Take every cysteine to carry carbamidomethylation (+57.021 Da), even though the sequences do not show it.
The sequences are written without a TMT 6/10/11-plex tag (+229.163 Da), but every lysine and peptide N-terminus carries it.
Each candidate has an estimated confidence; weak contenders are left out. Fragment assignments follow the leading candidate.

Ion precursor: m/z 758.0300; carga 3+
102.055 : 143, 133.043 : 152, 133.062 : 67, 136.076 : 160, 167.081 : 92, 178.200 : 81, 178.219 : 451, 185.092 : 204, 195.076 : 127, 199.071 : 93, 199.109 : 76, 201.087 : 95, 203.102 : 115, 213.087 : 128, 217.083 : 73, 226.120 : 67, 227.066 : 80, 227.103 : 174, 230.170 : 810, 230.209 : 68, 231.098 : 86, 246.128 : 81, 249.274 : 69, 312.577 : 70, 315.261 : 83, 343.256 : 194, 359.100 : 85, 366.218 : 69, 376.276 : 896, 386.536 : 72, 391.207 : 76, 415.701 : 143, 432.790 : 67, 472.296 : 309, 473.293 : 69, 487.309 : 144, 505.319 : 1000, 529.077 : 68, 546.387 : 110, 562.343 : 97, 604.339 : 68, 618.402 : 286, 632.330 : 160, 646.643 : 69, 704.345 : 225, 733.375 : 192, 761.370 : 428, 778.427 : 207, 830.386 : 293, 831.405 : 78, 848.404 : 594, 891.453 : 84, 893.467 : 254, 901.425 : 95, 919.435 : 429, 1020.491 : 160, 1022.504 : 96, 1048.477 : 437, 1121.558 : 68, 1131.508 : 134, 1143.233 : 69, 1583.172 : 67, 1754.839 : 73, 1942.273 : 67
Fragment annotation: 376.276 -> y1, 505.319 -> y2, 618.402 -> y3, 778.427 -> y4, 893.467 -> y5, 1022.504 -> y6, 343.256 -> b1, 472.296 -> b2, 632.330 -> b3, 761.370 -> b4, 848.404 -> b5, 919.435 -> b6, 1048.477 -> b7, 487.309 -> y2-H2O, 830.386 -> b5-H2O, 901.425 -> b6-H2O, 1131.508 -> b8-H2O, 315.261 -> a1, 604.339 -> a3, 733.375 -> a4, 1020.491 -> a7, 185.092 -> int TT-H2O, 199.071 -> int ES-H2O, 201.087 -> int AE, 203.102 -> int TT, 213.087 -> int ET-H2O, 217.083 -> int ES, 231.098 -> int ET, 102.055 -> imm. E, 133.043 -> imm. C(cam), 230.170 -> tag ion
Peptide candidates:
1) IECESAETTEDCIEK, very strong
Calculated mass: 2271.0652 Da
Error: +1.3 ppm
Bond coverage: 13 of 14
Measured neutral mass: 2271.068 Da
Order not fixed by the main ion series: none

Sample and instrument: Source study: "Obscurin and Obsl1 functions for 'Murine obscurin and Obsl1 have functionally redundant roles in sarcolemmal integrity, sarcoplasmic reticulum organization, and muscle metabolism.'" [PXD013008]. Organism of origin: Mus musculus. Recorded for this sample: run type: fraction series; material: tibialis anterior muscle. The protein sample was treated with trypsin for digestion. The peptide ions were fragmented by HCD; the mass spectrometer was LTQ Orbitrap Elite.